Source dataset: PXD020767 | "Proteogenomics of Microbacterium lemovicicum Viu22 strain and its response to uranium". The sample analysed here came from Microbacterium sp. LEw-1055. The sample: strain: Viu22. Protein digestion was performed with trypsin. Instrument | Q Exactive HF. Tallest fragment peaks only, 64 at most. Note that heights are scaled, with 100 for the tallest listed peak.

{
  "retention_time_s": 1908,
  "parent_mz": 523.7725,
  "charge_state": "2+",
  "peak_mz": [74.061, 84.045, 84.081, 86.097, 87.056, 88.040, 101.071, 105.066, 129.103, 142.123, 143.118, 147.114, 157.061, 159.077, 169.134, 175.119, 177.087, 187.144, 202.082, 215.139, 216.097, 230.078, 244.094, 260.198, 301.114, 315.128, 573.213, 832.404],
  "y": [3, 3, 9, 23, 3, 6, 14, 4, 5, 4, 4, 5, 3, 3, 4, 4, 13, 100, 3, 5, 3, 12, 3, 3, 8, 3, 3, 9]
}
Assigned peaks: 74.061 = a1+, 84.045 = imm E-H2O, 84.081 = imm K-NH3, 86.097 = imm L/I, 87.056 = imm N, 129.103 = y1-H2O+, 147.114 = y1+, 187.144 = a2+, 215.139 = b2+, 216.097 = int EN-CO, 244.094 = int EN, 260.198 = y2+, 315.128 = int AEN, 832.404 = y7+
Best candidate: TIAENEELK
Assignment confidence: very likely
PTMs: none
Chemical formula: C44H75N11O18
Share of listed intensity explained: 68%
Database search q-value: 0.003
Precursor neutral mass: 1045.530 Da